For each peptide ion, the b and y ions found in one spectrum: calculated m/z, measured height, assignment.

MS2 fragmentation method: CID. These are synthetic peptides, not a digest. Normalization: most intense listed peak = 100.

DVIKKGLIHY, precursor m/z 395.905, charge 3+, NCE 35
pk 182.081 9 "y1" / pk 215.103 13 "b2" / pk 319.140 3 "y2" / pk 328.187 1 "b3" /
pk 365.716 2 "y6²⁺" / pk 429.763 13 "y7²⁺" / pk 432.224 5 "y3" / pk 486.305 100 "y8²⁺" /
pk 502.816 30 "b9²⁺" / pk 535.840 2 "y9²⁺" / pk 545.308 1 "y4" / pk 584.377 2 "b5" /
pk 602.330 6 "y5" / pk 730.425 7 "y6"

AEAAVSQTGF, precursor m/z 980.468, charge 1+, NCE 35
pk 324.155 7 "y3" / pk 343.161 10 "b4" / pk 442.230 22 "b5" / pk 452.214 26 "y4" /
pk 529.262 22 "b6" / pk 539.246 69 "y5" / pk 638.314 91 "y6" / pk 657.320 59 "b7" /
pk 709.352 46 "y7" / pk 758.368 100 "b8" / pk 780.389 58 "y8" / pk 815.389 49 "b9" /
pk 909.431 3 "y9"

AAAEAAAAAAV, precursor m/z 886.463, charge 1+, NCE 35
pk 485.235 3 "b6" / pk 556.273 7 "b7" / pk 627.310 28 "b8" / pk 698.347 72 "b9" /
pk 769.384 100 "b10"

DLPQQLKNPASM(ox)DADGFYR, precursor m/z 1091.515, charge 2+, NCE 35
pk 542.272 45 "y4" / pk 582.288 5 "b5" / pk 657.299 5 "y5" / pk 695.372 18 "b6" /
pk 728.336 29 "y6" / pk 823.467 3 "b7" / pk 843.363 5 "y7" / pk 864.904 5 "y15²⁺" /
pk 928.933 5 "y16²⁺" / pk 937.510 18 "b8" / pk 977.460 71 "y17²⁺" / pk 990.399 8 "y8" /
pk 1004.459 3 "b18²⁺" / pk 1034.563 100 "b9" / pk 1077.431 8 "y9" / pk 1105.600 3 "b10" /
pk 1148.468 5 "y10" / pk 1245.521 66 "y11" / pk 1339.667 5 "b12" / pk 1359.563 53 "y12" /
pk 1454.694 24 "b13" / pk 1487.658 24 "y13" / pk 1525.732 8 "b14" / pk 1600.742 11 "y14" /
pk 1640.758 37 "b15" / pk 1728.801 3 "y15"

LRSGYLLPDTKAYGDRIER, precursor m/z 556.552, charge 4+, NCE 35
pk 287.177 3 "y4²⁺" / pk 345.700 4 "b6²⁺" / pk 402.242 3 "b7²⁺" / pk 403.551 26 "y10³⁺" /
pk 441.893 2 "y11³⁺" / pk 454.733 3 "y7²⁺" / pk 474.244 100 "y12³⁺" / pk 490.251 15 "y8²⁺" /
pk 511.939 10 "y13³⁺" / pk 573.347 2 "y4" / pk 577.309 6 "b5" / pk 604.823 14 "y10²⁺" /
pk 662.336 12 "y11²⁺" / pk 683.697 2 "b18³⁺" / pk 690.393 41 "b6" / pk 710.863 96 "y12²⁺" /
pk 767.405 6 "y13²⁺" / pk 768.414 2 "b14²⁺" / pk 803.477 30 "b7" / pk 825.928 2 "b15²⁺" /
pk 1015.557 6 "b9"

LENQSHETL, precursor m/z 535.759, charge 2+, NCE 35
pk 233.150 9 "y2" / pk 243.134 46 "b2" / pk 355.167 2 "b6²⁺" / pk 357.177 6 "b3" /
pk 362.192 3 "y3" / pk 414.696 11 "y7²⁺" / pk 419.688 7 "b7²⁺" / pk 470.212 83 "b8²⁺" /
pk 479.217 10 "y8²⁺" / pk 485.235 10 "b4" / pk 499.251 11 "y4" / pk 572.267 4 "b5" /
pk 586.283 23 "y5" / pk 709.326 10 "b6" / pk 714.342 10 "y6" / pk 828.385 100 "y7" /
pk 838.369 18 "b7" / pk 939.417 20 "b8" / pk 957.427 9 "y8"

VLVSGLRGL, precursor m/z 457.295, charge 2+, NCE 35
pk 189.123 3 "y2" / pk 213.160 53 "b2" / pk 312.228 21 "b3" / pk 345.224 6 "y3" /
pk 351.219 17 "y7²⁺" / pk 363.237 2 "b7²⁺" / pk 391.748 2 "b8²⁺" / pk 399.260 13 "b4" /
pk 407.761 3 "y8²⁺" / pk 515.330 23 "y5" / pk 569.366 3 "b6" / pk 602.362 61 "y6" /
pk 701.430 100 "y7" / pk 725.467 6 "b7" / pk 782.488 1 "b8" / pk 814.515 3 "y8"